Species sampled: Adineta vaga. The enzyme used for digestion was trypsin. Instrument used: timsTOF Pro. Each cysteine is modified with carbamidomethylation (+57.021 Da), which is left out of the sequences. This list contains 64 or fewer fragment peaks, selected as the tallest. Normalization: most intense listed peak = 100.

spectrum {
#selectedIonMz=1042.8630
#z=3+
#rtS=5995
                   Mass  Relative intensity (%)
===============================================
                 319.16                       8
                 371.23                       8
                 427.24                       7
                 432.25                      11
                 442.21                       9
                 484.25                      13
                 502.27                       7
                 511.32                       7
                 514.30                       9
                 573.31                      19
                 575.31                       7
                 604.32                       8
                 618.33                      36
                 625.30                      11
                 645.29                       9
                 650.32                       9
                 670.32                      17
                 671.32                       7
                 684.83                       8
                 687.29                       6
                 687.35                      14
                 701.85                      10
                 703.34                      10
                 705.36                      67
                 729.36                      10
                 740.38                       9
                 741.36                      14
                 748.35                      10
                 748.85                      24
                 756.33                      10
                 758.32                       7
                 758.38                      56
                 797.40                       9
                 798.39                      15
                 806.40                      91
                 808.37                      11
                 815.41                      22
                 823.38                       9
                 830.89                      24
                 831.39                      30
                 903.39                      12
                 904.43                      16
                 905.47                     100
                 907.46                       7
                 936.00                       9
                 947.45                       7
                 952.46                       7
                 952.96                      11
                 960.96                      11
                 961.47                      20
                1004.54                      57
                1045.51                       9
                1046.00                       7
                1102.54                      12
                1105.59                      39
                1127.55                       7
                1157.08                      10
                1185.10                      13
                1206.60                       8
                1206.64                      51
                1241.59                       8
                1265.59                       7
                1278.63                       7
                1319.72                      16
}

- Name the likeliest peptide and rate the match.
  GLLSMANAGPNTNGSQFFITTVVTSWLDGK
Match confidence: confident, 99%

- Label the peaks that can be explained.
  319.16 -> y3; 371.23 -> b4; 432.25 -> y4; 484.25 -> b5-H2O; 502.27 -> b5; 573.31 -> b6; 618.33 -> y5; 670.32 -> b7-NH3; 687.35 -> b7; 705.36 -> y6; 740.38 -> b8-H2O; 741.36 -> b8-NH3; 758.38 -> b8; 797.40 -> b9-H2O; 798.39 -> b9-NH3; 806.40 -> y7; 815.41 -> b9; 905.47 -> y8; 1004.54 -> y9; 1105.59 -> y10; 1127.55 -> b12; 1185.10 -> y22(2+); 1206.64 -> y11; 1241.59 -> b13; 1319.72 -> y12

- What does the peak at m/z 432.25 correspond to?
  Ion y4 is the peak at m/z 432.25: the last 4 residues (LDGK), charge 1+.

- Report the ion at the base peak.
  The peak at m/z 905.47 is the ion y8, which here means the last 8 residues (VTSWLDGK), charge 1+.